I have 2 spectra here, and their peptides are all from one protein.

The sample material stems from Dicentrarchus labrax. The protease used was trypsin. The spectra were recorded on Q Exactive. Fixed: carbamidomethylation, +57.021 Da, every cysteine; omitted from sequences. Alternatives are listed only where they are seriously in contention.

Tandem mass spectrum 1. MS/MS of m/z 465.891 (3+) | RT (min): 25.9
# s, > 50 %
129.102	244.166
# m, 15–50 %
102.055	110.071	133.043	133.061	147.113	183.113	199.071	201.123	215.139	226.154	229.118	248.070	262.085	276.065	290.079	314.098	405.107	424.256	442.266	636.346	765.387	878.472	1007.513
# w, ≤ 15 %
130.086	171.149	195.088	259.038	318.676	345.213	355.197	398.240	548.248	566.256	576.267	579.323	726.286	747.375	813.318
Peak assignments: 147.113 (y1) | 244.166 (y2) | 345.213 (y3) | 442.266 (y4) | 579.323 (y5) | 636.346 (y6) | 318.676 (y6(2+)) | 765.387 (y7) | 878.472 (y8) | 1007.513 (y9) | 229.118 (b2) | 129.102 (y1-H2O) | 130.086 (y1-NH3) | 226.154 (y2-H2O) | 424.256 (y4-H2O) | 747.375 (y7-H2O) | 201.123 (a2) | 195.088 (internal GH) | 248.070 (internal DC-CO) | 262.085 (internal CE-CO) | 276.065 (internal DC) | 290.079 (internal CE) | 405.107 (internal DCE) | 102.055 (imm E) | 110.071 (imm H) | 133.043 (imm C(cam))
Likeliest peptide: IDCELEGHPTPK (99%)

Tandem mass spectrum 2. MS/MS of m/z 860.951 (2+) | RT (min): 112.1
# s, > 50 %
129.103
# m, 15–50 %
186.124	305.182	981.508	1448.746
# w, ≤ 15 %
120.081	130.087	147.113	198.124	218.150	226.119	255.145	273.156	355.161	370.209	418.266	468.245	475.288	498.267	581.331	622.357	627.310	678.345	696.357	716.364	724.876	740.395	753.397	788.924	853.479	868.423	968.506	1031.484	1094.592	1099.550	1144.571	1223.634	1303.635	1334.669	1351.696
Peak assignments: 147.113 (y1) | 218.150 (y2) | 305.182 (y3) | 418.266 (y4) | 475.288 (y5) | 622.357 (y6) | 753.397 (y7) | 868.423 (y8) | 981.508 (y9) | 1094.592 (y10) | 1223.634 (y11) | 1351.696 (y12) | 1448.746 (y13) | 724.876 (y13(2+)) | 788.924 (y14(2+)) | 273.156 (b3) | 370.209 (b4) | 498.267 (b5) | 627.310 (b6) | 740.395 (b7) | 853.479 (b8) | 968.506 (b9) | 1099.550 (b10) | 1303.635 (b12) | 129.103 (y1-H2O) | 130.087 (y1-NH3) | 1334.669 (y12-NH3) | 716.364 (y13-NH3(2+)) | 255.145 (b3-H2O) | 186.124 (internal GK) | 198.124 (internal PQ-CO) | 226.119 (internal PQ) | 355.161 (internal PQE) | 468.245 (internal PQEL) | 581.331 (internal PQELL) | 696.357 (internal PQELLD) | 120.081 (imm F)
Likeliest peptide: SGKPQELLDMFGISAK (99%)

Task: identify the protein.
Transketolase (tktb, A0A8C4HB22).

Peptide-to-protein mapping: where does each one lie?
IDCELEGHPTPK (103-114), SGKPQELLDMFGISAK (599-614).

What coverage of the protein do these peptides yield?
In residues: 28 of 629, or 4%.